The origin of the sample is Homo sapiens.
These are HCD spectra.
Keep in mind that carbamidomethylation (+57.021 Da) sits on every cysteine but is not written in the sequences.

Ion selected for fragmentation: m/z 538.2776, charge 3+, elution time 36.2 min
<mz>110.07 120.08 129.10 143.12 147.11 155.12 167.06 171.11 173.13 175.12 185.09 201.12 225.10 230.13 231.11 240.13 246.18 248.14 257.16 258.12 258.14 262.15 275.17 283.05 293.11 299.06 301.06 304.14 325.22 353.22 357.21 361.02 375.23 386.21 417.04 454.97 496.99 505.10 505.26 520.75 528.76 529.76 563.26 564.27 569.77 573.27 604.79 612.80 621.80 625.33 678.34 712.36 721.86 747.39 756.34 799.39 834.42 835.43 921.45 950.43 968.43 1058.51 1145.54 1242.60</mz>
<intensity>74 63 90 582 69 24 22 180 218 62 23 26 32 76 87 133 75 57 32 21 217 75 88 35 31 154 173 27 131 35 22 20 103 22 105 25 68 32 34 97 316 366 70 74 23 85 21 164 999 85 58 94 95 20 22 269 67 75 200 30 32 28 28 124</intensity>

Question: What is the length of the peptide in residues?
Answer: 15 residues in total.

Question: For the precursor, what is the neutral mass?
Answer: 1611.811 Da, where the mass equals 3 times (m/z − 1.00728).

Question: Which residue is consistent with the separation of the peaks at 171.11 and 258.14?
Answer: The gap equals 87.03 and corresponds to serine (S), which has a residue mass of 87.03.

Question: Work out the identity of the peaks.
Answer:
y1 +K: 147.11
y2 +Q: 275.17
y4 +TE: 505.26
y6 +EL: 747.39
y7 +S: 834.42
y8 +S: 921.45
y9 +H: 1058.51
y9(2+): 529.76
y10 +S: 1145.54
y10(2+): 573.27
y11 +P: 1242.60
y11(2+): 621.80
y12(2+) +I: 678.34
y13(2+) +S: 721.86
b2 +GL: 171.11
b3 +S: 258.14
y1-H2O: 129.10
y2-H2O: 257.16
y3-H2O: 386.21
y9-H2O(2+): 520.75
y10-H2O(2+): 564.27
y11-H2O(2+): 612.80
b3-H2O: 240.13
b4-H2O: 353.22
a2: 143.12
int LS-CO: 173.13
int PS: 185.09
int LS: 201.12
int SH: 225.10
H immonium: 110.07

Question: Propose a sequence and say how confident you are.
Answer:
1. GLSIPSHSSELTEQK (firm)

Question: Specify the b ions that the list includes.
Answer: b2 and b3.

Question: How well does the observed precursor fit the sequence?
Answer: Expected m/z 538.2774; deviation +0.3 ppm.

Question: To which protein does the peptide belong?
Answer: RPA-interacting protein (RPAIN, Q86UA6), residues 157 to 171.

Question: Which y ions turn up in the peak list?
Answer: y1, y2, y4, y6, y7, y8, y9, y10, y11, y12 and y13.